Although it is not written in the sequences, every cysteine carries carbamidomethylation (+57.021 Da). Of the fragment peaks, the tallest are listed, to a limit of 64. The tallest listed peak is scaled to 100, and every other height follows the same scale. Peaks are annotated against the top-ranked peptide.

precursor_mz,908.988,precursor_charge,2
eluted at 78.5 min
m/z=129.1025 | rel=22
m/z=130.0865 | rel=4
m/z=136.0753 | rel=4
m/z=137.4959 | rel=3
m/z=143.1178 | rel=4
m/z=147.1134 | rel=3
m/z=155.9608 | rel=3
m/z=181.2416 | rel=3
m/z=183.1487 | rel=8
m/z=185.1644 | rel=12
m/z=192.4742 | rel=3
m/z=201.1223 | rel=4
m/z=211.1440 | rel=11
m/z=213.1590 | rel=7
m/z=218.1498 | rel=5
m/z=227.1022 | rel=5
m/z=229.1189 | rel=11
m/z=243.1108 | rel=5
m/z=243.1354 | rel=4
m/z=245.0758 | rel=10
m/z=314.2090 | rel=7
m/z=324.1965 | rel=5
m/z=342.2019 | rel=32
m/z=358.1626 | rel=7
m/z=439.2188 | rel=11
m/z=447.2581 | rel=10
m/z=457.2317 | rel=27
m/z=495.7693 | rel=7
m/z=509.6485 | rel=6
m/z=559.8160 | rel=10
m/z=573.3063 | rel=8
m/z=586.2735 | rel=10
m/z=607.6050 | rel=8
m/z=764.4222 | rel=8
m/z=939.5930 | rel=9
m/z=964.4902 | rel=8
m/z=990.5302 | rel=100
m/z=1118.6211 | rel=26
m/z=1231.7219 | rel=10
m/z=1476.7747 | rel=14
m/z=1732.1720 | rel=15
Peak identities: 147.1134 y1 | 218.1498 y2 | 447.2581 y5 | 990.5302 y10 | 495.7693 y10(2+) | 1118.6211 y11 | 559.8160 y11(2+) | 229.1189 b2 | 342.2019 b3 | 457.2317 b4 | 586.2735 b5 | 129.1025 y1-H2O | 130.0865 y1-NH3 | 324.1965 b3-H2O | 439.2188 b4-H2O | 201.1223 a2 | 314.2090 a3 | 227.1022 int(PE) | 243.1354 int(EL) | 245.0758 int(DE) | 358.1626 int(LDE)
Leading candidate: (+27.99)-SLLDELKPEFAVGATAK (0.60); alternatively S(+27.99)LLDELKPEFAVGATAK (0.25)
Positional isomers that this scan does not fully resolve.

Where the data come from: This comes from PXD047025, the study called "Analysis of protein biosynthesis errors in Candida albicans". The biological source of the sample is Candida albicans. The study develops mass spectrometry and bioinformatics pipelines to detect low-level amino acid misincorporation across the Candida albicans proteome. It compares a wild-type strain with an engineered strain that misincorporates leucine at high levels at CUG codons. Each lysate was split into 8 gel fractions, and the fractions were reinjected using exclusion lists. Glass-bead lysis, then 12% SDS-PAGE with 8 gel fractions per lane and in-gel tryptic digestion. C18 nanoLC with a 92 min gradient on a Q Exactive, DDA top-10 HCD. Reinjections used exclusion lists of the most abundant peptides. Recorded for this sample: strain: T0; genotype: wild type; material: cells; medium: YPD; time: exponential phase (OD 1.0-1.5). Digested with trypsin. Spectra from Q Exactive.